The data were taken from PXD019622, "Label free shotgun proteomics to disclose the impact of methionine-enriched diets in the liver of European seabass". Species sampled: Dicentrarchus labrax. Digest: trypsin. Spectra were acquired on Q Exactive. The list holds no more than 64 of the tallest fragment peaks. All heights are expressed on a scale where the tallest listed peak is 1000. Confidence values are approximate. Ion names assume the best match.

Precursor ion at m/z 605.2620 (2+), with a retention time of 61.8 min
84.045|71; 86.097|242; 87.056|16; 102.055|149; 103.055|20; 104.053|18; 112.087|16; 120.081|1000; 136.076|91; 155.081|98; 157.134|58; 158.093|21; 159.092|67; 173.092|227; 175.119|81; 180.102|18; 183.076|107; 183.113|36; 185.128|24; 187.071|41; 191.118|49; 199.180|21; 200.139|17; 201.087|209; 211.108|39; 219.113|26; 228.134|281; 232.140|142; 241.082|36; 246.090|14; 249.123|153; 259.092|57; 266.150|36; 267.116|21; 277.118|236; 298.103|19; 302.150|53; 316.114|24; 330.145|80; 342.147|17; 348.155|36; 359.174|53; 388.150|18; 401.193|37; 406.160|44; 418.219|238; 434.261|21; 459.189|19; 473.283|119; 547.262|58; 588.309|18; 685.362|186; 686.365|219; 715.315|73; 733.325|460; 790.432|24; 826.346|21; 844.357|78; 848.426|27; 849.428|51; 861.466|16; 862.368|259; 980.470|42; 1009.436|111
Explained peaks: y1 (175.119), y2 (232.140), y3 (418.219), y4 (547.262), y6 (733.325), y7 (862.368), y8 (1009.436), b2 (201.087), b3 (348.155), y1-NH3 (158.093), y3-NH3 (401.193), y6-H2O (715.315), y7-H2O (844.357), b2-H2O (183.076), b3-H2O (330.145), b4-H2O (459.189), a1 (102.055), a2 (173.092), int. EG (187.071), int. AF-CO (191.118), int. AF (219.113), int. EE-H2O (241.082), int. FE-CO (249.123), int. EE (259.092), int. FE (277.118), int. EEG-H2O (298.103), int. EEG (316.114), int. FEE-H2O (388.150), int. FEE (406.160), Imm-E-H2O (84.045), Imm-R-NH3 (112.087), Imm-F (120.081), Imm-W (159.092)
Interpretation: EAFEEGEWGR [0.99]
Modifications: none; Monoisotopic mass: 1208.5098 Da; Precursor mass error: -0.3 ppm; Matched intensity: 69%; Bonds covered: 7 of 9; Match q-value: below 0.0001; From protein: formyltetrahydrofolate dehydrogenase (aldh1l1, A0A8C4HCS5); Location: 509-518; Measured neutral mass: 1208.509 Da; Stretches of unproven order: E1-A2, E5-G6
Likely also present: LNMYPDGGIAR, 2+, precursor 603.80. Ions: b2 (228.134), b3 (359.174), y5 (473.283), y6 (588.309), y7 (685.362), y8 (848.426)